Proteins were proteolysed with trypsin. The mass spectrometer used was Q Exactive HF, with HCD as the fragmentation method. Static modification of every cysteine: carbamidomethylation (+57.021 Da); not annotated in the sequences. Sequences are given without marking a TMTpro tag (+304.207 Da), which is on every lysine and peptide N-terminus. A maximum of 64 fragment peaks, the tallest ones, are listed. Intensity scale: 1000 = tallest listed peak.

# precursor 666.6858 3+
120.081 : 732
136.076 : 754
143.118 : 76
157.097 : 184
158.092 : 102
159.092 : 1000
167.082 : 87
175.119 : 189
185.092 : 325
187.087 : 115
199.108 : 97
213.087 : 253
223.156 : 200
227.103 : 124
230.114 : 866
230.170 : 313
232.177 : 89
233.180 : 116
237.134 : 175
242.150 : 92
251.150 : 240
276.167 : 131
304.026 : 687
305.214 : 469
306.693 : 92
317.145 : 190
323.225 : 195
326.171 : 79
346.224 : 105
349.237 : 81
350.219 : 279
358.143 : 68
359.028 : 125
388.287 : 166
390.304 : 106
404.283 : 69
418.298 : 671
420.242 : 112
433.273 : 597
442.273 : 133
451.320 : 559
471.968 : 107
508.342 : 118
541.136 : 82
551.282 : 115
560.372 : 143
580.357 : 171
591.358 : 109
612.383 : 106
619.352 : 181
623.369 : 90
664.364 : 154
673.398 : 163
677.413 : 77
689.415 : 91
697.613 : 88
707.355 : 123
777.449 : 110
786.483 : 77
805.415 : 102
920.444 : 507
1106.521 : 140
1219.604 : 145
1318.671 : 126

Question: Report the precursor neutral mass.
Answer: By the relation M = (m/z − 1.00728) × 3, M is 1997.036 Da.

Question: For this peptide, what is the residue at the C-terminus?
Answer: Residue: asparagine (N).

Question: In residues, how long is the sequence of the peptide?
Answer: The peptide has 14 residues.

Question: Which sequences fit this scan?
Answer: QWADDWLVHLISPN
Probability: 99%

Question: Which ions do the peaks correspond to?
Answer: 159.092 is immonium W, 213.087 is y2-NH3, 230.114 is y2, 305.214 is cleaved tag, 317.145 is y3, 350.219 is internal-LVH, 433.273 is b1, 591.358 is a2, 619.352 is b2, 805.415 is b4, 920.444 is b5, 1106.521 is b6, 1219.604 is b7, 1318.671 is b8

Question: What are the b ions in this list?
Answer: b1, b2, b4, b5, b6, b7 and b8.